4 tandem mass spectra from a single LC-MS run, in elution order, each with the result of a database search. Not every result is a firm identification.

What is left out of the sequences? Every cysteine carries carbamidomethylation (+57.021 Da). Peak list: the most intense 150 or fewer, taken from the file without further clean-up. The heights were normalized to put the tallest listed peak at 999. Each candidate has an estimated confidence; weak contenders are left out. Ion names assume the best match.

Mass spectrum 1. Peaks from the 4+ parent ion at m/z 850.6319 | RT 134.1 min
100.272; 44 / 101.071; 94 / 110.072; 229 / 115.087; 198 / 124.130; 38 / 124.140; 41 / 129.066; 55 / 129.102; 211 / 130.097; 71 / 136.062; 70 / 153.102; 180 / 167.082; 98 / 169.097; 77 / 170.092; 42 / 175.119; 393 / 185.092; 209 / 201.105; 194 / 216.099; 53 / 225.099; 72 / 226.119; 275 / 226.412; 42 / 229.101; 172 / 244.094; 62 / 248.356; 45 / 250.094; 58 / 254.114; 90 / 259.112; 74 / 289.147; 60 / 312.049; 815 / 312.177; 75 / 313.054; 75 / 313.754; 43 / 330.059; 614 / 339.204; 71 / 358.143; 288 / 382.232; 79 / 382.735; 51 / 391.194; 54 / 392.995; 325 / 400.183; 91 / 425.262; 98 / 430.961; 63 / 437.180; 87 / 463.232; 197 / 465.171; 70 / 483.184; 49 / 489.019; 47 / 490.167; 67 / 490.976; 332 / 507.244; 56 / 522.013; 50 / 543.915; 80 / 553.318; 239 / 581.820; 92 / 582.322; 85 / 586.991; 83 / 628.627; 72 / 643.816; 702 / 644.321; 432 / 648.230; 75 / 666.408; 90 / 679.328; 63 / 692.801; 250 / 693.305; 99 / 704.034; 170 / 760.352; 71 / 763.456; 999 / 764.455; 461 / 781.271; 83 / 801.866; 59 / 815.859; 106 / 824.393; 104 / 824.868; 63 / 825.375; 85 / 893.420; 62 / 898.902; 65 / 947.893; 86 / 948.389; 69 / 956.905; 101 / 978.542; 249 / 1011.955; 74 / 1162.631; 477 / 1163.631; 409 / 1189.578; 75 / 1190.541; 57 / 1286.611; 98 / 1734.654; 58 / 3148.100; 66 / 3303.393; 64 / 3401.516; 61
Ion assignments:
imm(Q)	101.071
imm(H)	110.072
y1	175.119
y2	312.177
internal PQI	339.204
y6++	382.232
y6++ isotope	382.735
internal QPSS	400.183
y3	425.262
b4-H2O	465.171
b4	483.184
internal PS(+79.97)PQ	490.167
y4	553.318
y10++	581.820
y10++ isotope	582.322
y5	666.408
y6	763.456
y6 isotope	764.455
b7-H2O	781.271
y21+++	824.393
b15-H3PO4++	824.868
b15-H3PO4++ isotope	825.375
b17-H3PO4++	956.905
y8	978.542
y10	1162.631
y10 isotope	1163.631
Proposed peptide: EESHSNDQS(+79.97)PQIRASPS(+79.97)PQPSSQPLQIHR selected as M+2
Confidence in the match: about even, 60%
Not ruled out: EESHS(+79.97)NDQSPQIRASPS(+79.97)PQPSSQPLQIHR selected as M+2 (less likely, 10%); EESHSNDQSPQIRAS(+79.97)PS(+79.97)PQPSSQPLQIHR selected as M+2 (less likely, 10%); EESHSNDQS(+79.97)PQIRAS(+79.97)PSPQPSSQPLQIHR selected as M+2 (less likely, 5%)
The fragments leave the site open.
Source protein: Echinoderm microtubule-associated protein-like 4 (EML4, Q9HC35)
Protein's organism: Homo sapiens

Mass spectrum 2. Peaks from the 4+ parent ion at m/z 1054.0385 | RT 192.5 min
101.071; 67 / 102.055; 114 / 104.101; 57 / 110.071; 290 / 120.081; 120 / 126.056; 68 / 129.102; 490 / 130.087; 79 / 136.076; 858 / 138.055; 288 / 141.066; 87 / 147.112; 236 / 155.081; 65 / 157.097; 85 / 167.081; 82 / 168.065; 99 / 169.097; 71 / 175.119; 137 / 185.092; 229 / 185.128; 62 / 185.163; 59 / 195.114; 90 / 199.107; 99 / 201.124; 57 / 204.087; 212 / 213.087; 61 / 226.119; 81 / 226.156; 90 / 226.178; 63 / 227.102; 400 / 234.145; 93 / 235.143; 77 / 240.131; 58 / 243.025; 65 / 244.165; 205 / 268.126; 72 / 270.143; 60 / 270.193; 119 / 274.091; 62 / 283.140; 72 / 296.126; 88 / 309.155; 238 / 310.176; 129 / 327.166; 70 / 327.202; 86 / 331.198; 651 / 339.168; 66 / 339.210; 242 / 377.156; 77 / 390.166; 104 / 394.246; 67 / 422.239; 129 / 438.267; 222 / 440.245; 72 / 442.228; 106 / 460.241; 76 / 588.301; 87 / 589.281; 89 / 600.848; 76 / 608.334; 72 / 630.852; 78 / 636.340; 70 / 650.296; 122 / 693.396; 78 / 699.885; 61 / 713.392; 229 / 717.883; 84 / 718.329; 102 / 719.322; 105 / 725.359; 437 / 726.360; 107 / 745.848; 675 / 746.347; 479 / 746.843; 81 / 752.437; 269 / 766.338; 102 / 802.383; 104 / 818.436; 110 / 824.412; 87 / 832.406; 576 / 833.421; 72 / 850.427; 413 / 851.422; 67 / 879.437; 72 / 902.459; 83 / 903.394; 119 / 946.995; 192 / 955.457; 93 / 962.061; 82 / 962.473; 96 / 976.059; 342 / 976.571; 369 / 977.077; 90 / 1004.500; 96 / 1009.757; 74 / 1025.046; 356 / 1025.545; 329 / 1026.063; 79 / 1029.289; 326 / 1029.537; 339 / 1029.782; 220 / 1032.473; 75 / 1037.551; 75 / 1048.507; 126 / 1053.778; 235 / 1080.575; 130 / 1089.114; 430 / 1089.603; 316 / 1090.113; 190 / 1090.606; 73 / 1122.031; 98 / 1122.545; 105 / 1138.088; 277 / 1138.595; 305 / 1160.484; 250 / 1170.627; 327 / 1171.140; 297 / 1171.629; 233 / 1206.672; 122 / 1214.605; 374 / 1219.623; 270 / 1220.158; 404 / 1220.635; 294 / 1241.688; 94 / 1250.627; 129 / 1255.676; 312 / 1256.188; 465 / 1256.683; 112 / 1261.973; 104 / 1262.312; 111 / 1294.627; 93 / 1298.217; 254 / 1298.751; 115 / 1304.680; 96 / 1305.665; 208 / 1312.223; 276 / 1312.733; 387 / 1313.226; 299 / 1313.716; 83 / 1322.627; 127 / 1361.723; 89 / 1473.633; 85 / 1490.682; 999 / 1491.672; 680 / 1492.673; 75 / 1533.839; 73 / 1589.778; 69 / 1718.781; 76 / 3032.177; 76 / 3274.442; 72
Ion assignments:
imm(Q)	101.071
imm(E)	102.055
imm(H)	110.071
y1-H2O	129.102
y1-NH3	130.087
imm(Y)	136.076
y1	147.112
internal PG	155.081
y3-H2O++	157.097
internal PS-H2O	167.081
internal PS	185.092
internal AL	185.128
internal PE-CO	199.107
internal SL	201.124
internal QP	226.119
internal PE	227.102
y2	234.145
b2	270.193
internal PGPG	309.155
y3	331.198
b3-H3PO4	339.210
internal PEY	390.166
internal PGPGL	422.239
y4-H2O	442.228
y4	460.241
y5	588.301
y10++	589.281
b13-H3PO4++	630.852
b12++	636.340
b5	650.296
b6-H2O	719.322
y6	725.359
y6 isotope	726.360
y13++	745.848
y13++ isotope	746.347
y13++ 2nd isotope	746.843
b7-H3PO4	752.437
y14++	802.383
y7	824.412
b7-H2O	832.406
b7	850.427
b19-H3PO4++	976.059
b9	1004.500
b19++	1025.046
b19++ isotope	1025.545
y28+++	1037.551
y9	1048.507
b21-H3PO4++	1089.114
b21++	1138.088
b21++ isotope	1138.595
b22-H3PO4++	1170.627
b22++	1219.623
b23-H3PO4++	1220.158
b24-H3PO4++	1255.676
b24-H3PO4++ isotope	1256.188
b24-H3PO4++ 2nd isotope	1256.683
b24++	1304.680
b25-H3PO4++	1312.223
b25-H3PO4++ isotope	1312.733
b25-H3PO4++ 2nd isotope	1313.226
y13-NH3	1473.633
y13	1490.682
y13 isotope	1491.672
y13 2nd isotope	1492.673
Proposed peptide: RLS(+79.97)NVSLPGPGLSVPRPLQPEYVALPSEESHVHQEPSK selected as M+2
Confidence in the match: almost certain, 99%
Not ruled out: nothing close
Modifications: phosphorylation on S3
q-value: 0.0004
Source protein: Serine/threonine-protein kinase D3 (PRKD3, O94806)
Protein's organism: Homo sapiens
Order not fixed by the main ion series: R1-L2, S3-V5, S6-L7, P8-G9, G11-L12, S13-Q19, P20-E21, V23-A24, P26-E28, S30-H31

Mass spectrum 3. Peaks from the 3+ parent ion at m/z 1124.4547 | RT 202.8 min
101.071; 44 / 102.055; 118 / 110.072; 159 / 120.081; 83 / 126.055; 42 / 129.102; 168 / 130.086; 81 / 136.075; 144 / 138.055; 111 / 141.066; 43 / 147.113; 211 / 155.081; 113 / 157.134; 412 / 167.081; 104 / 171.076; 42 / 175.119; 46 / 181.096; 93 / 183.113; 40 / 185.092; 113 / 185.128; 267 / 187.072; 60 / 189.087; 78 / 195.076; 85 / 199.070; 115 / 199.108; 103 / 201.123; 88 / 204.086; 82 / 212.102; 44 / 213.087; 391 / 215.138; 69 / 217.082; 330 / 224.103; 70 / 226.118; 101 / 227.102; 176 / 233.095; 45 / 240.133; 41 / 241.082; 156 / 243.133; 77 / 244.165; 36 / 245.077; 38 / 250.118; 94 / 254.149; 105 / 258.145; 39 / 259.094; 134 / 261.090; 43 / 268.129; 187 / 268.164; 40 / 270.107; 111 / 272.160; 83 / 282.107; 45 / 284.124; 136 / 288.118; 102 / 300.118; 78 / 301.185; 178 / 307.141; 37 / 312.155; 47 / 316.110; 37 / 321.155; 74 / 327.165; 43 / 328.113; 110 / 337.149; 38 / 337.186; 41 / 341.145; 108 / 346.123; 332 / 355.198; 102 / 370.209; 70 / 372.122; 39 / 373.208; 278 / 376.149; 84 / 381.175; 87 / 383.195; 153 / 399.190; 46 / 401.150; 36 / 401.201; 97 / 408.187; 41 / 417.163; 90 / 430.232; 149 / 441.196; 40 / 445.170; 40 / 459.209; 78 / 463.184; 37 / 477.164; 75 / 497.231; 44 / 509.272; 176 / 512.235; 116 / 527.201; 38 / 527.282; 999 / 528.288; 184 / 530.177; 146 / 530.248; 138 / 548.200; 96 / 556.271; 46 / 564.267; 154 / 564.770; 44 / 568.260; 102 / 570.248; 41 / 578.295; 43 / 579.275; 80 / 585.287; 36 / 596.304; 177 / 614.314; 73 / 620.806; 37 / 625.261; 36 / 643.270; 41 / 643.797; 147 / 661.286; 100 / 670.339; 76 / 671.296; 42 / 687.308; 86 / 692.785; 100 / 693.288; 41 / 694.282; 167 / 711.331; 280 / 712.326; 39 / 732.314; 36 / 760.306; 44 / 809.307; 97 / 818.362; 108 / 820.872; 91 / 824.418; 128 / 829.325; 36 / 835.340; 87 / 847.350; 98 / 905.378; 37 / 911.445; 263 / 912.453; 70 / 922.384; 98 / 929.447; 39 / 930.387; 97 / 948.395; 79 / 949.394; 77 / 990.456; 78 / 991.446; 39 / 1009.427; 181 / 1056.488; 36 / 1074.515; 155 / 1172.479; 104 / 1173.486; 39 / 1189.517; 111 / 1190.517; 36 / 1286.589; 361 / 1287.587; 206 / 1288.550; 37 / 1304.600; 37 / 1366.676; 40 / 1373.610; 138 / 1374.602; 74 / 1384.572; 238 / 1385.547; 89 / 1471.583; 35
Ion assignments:
imm(E)	102.055
y1-H2O	129.102
y1-NH3	130.086
imm(Y)	136.075
y1	147.113
internal PG	155.081
a2	157.134
internal SP-H2O	167.081
internal TS-H2O	171.076
internal PT-H2O	181.096
internal LS-H2O	183.113
internal SP	185.092
b2	185.128
internal AD	187.072
internal TS	189.087
internal SE-H2O	199.070
internal PT	199.108
internal LS	201.123
internal PD	213.087
internal TL	215.138
internal SE	217.082
internal PE	227.102
internal EM-CO	233.095
internal EE-H2O	241.082
internal LE	243.133
a3	244.165
b3-H2O	254.149
y2-H2O	258.145
internal EE	259.094
internal EM	261.090
internal ADT-H2O	270.107
b3	272.160
internal SPD-H2O	282.107
internal GPE	284.124
internal ADT	288.118
internal SPD	300.118
internal SEE-H2O	328.113
internal SEE	346.123
y3-H2O	355.198
y3	373.208
internal PDY	376.149
internal PGPE	381.175
b4-H2O	383.195
b4	401.201
y4	430.232
internal LSEE	459.209
internal SPDY	463.184
internal SEEM	477.164
y5-H2O	509.272
b5-H2O	512.235
y5	527.282
y5 isotope	528.288
b5	530.248
y6-H3PO4	596.304
b6-H2O	643.270
y12-H3PO4++	643.797
b6	661.286
y13-H3PO4++	687.308
y12++	692.785
y12++ isotope	693.288
y6	694.282
y7-H3PO4	711.331
b7	732.314
y7	809.307
y8-H3PO4	824.418
b8-H2O	829.325
y15++	835.340
b8	847.350
y8-NH3	905.378
y9-H3PO4	911.445
y9-H3PO4 isotope	912.453
y8	922.384
b9-H2O	930.387
b9	948.395
b9 isotope	949.394
y9	1009.427
y10-H3PO4	1074.515
y10	1172.479
y10 isotope	1173.486
y11-H3PO4	1189.517
y11-H3PO4 isotope	1190.517
y12-H3PO4	1286.589
y12-H3PO4 isotope	1287.587
y13-H3PO4	1373.610
y13-H3PO4 isotope	1374.602
y12	1384.572
y13	1471.583
Proposed peptide: ALSEEMADTLEEGSAS(+79.97)PTSPDYSLDS(+79.97)PGPEK selected as M+1
Confidence in the match: more likely than not, 75%
Not ruled out: ALSEEMADTLEEGS(+79.97)ASPTSPDYSLDS(+79.97)PGPEK selected as M+1 (less likely, 20%)
The fragments leave the site open.
Source protein: SAM and SH3 domain-containing protein 3 (SASH3, O75995)
Protein's organism: Homo sapiens

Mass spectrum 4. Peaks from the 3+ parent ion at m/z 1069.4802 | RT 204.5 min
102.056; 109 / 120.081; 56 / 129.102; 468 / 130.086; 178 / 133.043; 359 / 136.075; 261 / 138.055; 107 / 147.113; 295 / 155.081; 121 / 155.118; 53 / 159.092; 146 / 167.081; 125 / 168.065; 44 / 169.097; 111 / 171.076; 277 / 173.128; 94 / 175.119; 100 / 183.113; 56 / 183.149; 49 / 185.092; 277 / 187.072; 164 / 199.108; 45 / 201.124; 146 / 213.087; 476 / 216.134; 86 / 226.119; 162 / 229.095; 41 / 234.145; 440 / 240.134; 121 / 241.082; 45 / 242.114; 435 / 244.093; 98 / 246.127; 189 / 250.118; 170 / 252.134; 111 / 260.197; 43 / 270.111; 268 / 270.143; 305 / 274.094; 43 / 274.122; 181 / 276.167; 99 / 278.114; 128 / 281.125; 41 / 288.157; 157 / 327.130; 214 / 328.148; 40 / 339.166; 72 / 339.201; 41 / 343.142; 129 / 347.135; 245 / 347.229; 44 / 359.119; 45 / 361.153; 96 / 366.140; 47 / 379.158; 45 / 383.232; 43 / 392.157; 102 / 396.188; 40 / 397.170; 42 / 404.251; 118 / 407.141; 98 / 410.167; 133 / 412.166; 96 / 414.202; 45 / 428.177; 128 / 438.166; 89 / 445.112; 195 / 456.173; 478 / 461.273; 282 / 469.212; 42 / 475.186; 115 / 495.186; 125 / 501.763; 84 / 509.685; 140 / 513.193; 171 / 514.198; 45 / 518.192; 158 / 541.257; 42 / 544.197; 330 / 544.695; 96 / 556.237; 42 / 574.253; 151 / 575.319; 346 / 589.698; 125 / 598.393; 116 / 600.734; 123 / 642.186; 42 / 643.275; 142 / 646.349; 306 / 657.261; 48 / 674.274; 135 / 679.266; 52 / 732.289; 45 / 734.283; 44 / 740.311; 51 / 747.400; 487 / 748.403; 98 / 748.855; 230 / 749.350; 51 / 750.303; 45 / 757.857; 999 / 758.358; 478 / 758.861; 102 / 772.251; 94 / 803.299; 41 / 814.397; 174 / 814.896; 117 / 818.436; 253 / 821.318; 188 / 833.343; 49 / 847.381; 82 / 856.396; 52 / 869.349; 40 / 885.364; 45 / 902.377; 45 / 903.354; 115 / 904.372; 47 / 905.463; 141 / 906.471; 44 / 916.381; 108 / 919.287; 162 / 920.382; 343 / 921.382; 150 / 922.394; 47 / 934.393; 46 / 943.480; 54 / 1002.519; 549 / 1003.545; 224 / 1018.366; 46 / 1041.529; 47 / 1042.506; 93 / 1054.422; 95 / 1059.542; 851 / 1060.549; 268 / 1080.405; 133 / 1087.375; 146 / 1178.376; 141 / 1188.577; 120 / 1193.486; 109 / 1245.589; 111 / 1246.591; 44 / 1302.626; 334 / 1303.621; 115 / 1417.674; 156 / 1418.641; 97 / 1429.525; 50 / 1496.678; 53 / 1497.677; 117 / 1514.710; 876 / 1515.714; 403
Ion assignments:
imm(E)	102.056
y1-H2O	129.102
y1-NH3	130.086
imm(C(cam))	133.043
imm(Y)	136.075
y1	147.113
internal GP	155.081
internal PS-H2O	167.081
internal IS-CO	173.128
internal IS-H2O	183.113
internal PS	185.092
internal GE	187.072
internal PT	199.108
internal IS	201.124
internal PD	213.087
y2-H2O	216.134
internal NGG	229.095
y2	234.145
internal GPS	242.114
internal GGE	244.093
internal CI-CO	246.127
a2	250.118
internal PDG	270.111
internal CI	274.122
b2	278.114
y6++	288.157
internal PDGG	327.130
internal PTE	328.148
internal CIS-H2O	343.142
b3-H3PO4	347.135
y3	347.229
internal DGGE	359.119
internal CIS	361.153
y4	404.251
internal M(+15.99)VC	407.141
b3	445.112
internal PDGGE	456.173
y5	461.273
internal PTEM(+15.99)	475.186
y11++	501.763
internal PDGGEG	513.193
internal PDGGEG isotope	514.198
internal PTEM(+15.99)V	574.253
y6	575.319
y7	646.349
b6-H3PO4	674.274
internal PTEM(+15.99)VC	734.283
y8	747.400
y8 isotope	748.403
y17-H2O++	748.855
y17-H2O++ isotope	749.350
y17++	757.857
y17++ isotope	758.358
y17++ 2nd isotope	758.861
b6	772.251
y18++	814.397
y18++ isotope	814.896
y9	818.436
b7-H3PO4	821.318
y10	905.463
y10 isotope	906.471
b7	919.287
b8-H3PO4	920.382
b8-H3PO4 isotope	921.382
b8-H3PO4 2nd isotope	922.394
y11	1002.519
b8	1018.366
y12-H2O	1041.529
y12-NH3	1042.506
y12	1059.542
y12 isotope	1060.549
b9-H3PO4	1080.405
b9	1178.376
y13	1188.577
b10-H3PO4	1193.486
y14	1245.589
y14 isotope	1246.591
y15	1302.626
y15 isotope	1303.621
y16	1417.674
y17-H2O	1496.678
y17-NH3	1497.677
y17	1514.710
y17 isotope	1515.714
Proposed peptide: NYS(+79.97)PTEM(+15.99)VCISSLLPDGGEGPSATANGGLSK selected as M+1
Confidence in the match: almost certain, 99%
Not ruled out: nothing close
Modifications: phosphorylation on S3 and oxidation on M7
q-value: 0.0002
Source protein: P-selectin glycoprotein ligand 1 (SELPLG, Q14242)
Protein's organism: Homo sapiens
Order not fixed by the main ion series: N1-Y2, P4-E6, I10-L13

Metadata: Sample source (organism): Homo sapiens. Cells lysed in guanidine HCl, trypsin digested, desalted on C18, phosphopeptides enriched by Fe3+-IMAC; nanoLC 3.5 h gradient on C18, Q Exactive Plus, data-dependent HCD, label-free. Conditions of this sample: health: multiple myeloma; strain: MM.1S; extract: phosphopeptide enrichment (Fe3+-IMAC). The protease used was trypsin. How were the spectra acquired? On Q Exactive Plus, using HCD.